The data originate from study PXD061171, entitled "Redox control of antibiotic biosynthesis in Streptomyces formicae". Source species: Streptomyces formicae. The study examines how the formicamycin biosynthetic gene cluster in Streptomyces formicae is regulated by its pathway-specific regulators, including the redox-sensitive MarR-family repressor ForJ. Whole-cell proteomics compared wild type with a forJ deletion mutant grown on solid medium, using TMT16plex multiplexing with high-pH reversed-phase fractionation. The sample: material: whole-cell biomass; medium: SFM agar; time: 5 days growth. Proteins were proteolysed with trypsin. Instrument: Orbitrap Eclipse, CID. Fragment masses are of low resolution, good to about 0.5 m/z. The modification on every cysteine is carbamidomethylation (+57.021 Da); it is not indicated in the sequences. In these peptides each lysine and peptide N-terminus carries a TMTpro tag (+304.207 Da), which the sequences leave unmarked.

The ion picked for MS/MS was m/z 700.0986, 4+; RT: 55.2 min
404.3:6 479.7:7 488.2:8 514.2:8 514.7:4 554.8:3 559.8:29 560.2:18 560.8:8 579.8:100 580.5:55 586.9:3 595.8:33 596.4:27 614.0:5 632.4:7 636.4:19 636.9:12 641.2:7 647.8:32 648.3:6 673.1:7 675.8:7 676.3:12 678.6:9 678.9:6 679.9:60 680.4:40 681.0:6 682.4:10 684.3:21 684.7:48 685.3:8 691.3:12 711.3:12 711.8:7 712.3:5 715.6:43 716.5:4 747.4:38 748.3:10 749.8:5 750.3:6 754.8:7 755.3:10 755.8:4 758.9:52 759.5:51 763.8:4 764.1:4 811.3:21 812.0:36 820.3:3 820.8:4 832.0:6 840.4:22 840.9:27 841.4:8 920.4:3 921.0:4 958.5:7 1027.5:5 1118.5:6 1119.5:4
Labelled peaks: 579.8 = y7++ | 636.4 = y8++ | 679.9 = y9++ | 715.6 = y10++ | 758.9 = y11++ | 840.9 = y12++ | 920.4 = y13++ | 404.3 = b1 | 632.4 = b3 | 747.4 = b4 | 958.5 = b6 | 1118.5 = b7 | 559.8 = b7++ | 711.3 = b10-H2O++ | 811.3 = b12-H2O++ | 684.7 = b9++ or y15+++ | 748.3 = b4 isotope | 1119.5 = b7 isotope
ID: VNNDPNCYSASIPNTEEHK [99%]
Modifications: only the fixed ones
Calculated monoisotopic mass: 2796.3634 Da
Bonds covered: 10 of 18
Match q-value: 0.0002
Source protein: Bifunctional protein (KY5_1314c, A0A291Q3Z8)
Location: 401-419
Order taken from the database: P5-N6, P13-K19